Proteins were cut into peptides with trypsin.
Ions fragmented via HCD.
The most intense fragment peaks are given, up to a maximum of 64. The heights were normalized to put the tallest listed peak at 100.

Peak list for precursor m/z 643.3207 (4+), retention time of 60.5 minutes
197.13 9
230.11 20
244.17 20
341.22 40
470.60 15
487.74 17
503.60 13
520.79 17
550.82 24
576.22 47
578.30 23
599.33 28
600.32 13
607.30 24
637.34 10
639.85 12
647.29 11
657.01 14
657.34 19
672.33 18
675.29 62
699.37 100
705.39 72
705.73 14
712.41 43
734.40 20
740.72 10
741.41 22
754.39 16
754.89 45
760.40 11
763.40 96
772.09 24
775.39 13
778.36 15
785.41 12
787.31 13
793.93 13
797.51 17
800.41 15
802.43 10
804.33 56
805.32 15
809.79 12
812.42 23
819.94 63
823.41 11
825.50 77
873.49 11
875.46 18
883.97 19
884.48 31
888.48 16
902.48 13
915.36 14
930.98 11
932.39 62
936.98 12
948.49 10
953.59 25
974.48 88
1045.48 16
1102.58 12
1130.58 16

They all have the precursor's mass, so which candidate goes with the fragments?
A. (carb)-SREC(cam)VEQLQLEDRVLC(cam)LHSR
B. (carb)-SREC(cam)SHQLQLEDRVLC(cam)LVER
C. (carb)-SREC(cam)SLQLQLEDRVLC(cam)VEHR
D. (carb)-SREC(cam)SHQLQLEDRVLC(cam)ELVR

A, i.e. (carb)-SREC(cam)VEQLQLEDRVLC(cam)LHSR.

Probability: 0.99
Fragment matches:
mz,ion
699.37,y11++
763.40,y12++
819.94,y13++
932.39,b7
675.29,b5
804.33,b6
576.22,b4
754.89,y12-NH3++
884.48,y7
578.30,y9++
883.97,y14++
672.33,y5
875.46,y14-NH3++
520.79,y8++
1045.48,b8
754.39,y12-H2O++
915.36,b7-NH3
787.31,b6-NH3
785.41,y6
647.29,a5
948.49,y15++